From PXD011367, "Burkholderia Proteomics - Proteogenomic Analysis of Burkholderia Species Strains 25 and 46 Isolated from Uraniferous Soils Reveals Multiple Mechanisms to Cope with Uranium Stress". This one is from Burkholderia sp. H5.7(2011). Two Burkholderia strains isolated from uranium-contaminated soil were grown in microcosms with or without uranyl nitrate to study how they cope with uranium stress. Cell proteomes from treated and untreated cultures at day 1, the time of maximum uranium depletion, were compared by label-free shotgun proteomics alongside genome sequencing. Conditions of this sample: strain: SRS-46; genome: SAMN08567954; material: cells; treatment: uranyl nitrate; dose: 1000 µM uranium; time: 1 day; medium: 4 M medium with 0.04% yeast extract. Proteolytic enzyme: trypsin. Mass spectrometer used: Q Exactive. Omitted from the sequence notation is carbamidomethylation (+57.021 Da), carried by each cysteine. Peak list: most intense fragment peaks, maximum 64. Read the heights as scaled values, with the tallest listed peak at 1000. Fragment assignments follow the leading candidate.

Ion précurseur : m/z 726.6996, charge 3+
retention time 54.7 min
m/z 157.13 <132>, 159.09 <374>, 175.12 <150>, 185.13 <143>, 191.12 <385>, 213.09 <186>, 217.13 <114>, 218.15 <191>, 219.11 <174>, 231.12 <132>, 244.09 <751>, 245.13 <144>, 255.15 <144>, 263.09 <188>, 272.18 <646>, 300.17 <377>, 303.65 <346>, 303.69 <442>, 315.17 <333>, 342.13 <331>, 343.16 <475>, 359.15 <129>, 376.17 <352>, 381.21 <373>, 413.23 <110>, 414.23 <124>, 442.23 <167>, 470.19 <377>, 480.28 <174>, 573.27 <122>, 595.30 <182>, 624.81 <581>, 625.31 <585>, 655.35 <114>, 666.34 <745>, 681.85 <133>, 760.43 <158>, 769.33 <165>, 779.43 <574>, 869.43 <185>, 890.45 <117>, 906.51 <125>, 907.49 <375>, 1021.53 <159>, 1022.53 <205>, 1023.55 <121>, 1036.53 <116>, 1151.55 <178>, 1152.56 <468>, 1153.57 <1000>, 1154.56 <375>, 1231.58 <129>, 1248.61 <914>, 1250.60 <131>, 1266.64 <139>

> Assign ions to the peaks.
218.15 is y2 +AK; 381.21 is y3 +Y; 480.28 is y4 +V; 595.30 is y5 +D; 666.34 is y6 +A; 779.43 is y7 +I; 907.49 is y8 +Q; 1036.53 is y9 +E; 1151.55 is y10 +D; 1248.61 is y11 +P; 624.81 is y11^2; 244.09 is b3 +GAD; 343.16 is b4 +V; 442.23 is b5 +V; 573.27 is b6 +M; 890.45 is y8-NH3; 1231.58 is y11-NH3; 315.17 is a4; 414.23 is a5; 342.13 is internal PDE; 376.17 is internal MML; 470.19 is internal PDEQ; 625.31 is y11^2 M+1

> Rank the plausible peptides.
GADVVMMLLPDEQIADVYAK
Match confidence: 0.99

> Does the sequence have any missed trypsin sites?
None present.

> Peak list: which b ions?
b3, b4, b5 and b6.

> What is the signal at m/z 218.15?
The annotation at m/z 218.15 is y2, which stands for the last 2 residues (AK), charge 1+.

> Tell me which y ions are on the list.
y2, y3, y4, y5, y6, y7, y8, y9, y10 and y11.